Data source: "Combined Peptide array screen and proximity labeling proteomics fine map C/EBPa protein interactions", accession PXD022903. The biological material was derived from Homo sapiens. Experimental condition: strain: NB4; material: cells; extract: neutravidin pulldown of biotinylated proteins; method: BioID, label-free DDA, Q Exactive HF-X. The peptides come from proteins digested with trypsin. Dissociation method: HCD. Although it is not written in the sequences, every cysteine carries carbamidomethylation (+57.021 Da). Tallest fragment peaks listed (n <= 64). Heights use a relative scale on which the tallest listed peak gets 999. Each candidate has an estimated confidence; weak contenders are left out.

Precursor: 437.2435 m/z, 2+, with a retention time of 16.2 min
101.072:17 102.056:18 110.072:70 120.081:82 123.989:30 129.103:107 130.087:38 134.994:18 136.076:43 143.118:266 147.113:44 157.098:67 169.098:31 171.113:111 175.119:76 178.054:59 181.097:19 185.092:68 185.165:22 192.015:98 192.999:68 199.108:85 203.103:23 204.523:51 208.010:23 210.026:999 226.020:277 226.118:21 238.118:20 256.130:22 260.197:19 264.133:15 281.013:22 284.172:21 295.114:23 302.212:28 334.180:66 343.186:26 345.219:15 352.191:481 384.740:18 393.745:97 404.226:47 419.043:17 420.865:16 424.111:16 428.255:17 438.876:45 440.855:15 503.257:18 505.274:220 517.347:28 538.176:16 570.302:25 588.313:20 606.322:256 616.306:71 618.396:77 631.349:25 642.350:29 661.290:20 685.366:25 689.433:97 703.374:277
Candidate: GLPTTTQR
Assignment confidence: near certain, 99%
Formula: C36H64N12O13
Calculated monoisotopic mass: 872.4716 Da
Error: +1.0 ppm
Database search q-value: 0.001
Precursor neutral mass: 872.472 Da
Stretches of unproven order: G1-L2, T6-Q7
Annotation:
101.072 → imm(Q)
143.118 → a2
171.113 → b2
175.119 → y1
343.186 → y6-18^2
352.191 → y6^2
404.226 → y3
505.274 → y4
588.313 → y5-18
606.322 → y5
685.366 → y6-18
703.374 → y6